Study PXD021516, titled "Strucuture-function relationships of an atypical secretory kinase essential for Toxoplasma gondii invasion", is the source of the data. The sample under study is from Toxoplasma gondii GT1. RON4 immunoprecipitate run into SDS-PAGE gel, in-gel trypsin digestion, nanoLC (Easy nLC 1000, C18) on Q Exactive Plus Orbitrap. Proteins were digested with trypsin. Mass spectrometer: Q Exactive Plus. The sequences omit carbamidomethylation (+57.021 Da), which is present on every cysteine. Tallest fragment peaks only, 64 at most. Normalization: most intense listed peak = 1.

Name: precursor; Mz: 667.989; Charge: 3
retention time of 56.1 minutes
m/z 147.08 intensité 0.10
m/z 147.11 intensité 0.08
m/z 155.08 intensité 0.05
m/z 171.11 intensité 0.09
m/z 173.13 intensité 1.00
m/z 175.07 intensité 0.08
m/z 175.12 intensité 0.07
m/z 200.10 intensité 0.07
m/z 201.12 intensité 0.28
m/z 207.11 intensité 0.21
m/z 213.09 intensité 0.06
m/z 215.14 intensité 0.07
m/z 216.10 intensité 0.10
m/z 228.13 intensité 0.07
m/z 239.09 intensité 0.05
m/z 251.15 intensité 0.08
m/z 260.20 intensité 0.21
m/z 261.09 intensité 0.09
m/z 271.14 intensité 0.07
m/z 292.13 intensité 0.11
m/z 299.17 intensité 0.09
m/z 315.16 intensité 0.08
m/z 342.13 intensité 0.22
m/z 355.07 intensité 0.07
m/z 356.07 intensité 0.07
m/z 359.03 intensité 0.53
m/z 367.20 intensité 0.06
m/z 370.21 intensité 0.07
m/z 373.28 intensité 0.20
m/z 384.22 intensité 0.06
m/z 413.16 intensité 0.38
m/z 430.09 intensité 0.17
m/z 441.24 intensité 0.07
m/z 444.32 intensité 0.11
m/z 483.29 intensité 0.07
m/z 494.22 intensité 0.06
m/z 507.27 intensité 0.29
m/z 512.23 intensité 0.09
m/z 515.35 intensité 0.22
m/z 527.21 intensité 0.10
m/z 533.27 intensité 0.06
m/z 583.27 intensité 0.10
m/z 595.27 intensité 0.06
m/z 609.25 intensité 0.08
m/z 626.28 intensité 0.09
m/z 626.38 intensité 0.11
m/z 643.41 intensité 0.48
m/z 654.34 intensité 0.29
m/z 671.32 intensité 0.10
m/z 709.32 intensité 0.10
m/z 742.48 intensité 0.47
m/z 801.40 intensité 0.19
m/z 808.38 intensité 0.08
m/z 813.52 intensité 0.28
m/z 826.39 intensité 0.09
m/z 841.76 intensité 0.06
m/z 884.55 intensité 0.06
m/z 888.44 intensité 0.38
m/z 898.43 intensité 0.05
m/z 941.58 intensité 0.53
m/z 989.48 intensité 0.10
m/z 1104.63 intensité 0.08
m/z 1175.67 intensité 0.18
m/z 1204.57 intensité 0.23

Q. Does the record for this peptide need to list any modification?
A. The answer is no.

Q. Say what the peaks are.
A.
888.44: y7
654.34: y5
507.27: y4
1204.57: y10
801.40: y6
147.08: a2
671.32: y11^2+
989.48: y8
175.07: b2
175.12: y1

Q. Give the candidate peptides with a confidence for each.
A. SSMEILHNTTSFFNAFR [confident, 99%]
Another precursor seems to contribute: SINPDEAVAYGAAVQAAILK [z=3] - y1 147.11, b2 201.12, y2 260.20, b3 315.16, y3 373.28, y4 444.32, y5 515.35, y6 643.41, y7 742.48, y8 813.52, b8 826.39, y9 884.55, y10 941.58, y11 1104.63, y12 1175.67